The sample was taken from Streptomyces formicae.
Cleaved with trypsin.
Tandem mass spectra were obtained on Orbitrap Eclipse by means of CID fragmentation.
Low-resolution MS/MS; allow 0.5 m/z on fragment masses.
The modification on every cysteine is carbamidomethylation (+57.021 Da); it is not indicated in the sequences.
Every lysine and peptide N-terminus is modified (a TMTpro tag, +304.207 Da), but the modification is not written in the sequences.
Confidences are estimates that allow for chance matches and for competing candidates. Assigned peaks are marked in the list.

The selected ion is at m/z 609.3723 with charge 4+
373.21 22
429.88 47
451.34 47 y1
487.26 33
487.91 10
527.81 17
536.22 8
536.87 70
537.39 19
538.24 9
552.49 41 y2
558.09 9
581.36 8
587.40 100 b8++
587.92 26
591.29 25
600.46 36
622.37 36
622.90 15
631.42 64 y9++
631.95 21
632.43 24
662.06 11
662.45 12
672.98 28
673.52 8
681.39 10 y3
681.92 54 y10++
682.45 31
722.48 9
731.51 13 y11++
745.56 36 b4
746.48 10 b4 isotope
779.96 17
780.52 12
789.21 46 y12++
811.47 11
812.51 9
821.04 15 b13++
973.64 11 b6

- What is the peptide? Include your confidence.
  #1 DVLLLDVTPLSLGIETK [firm]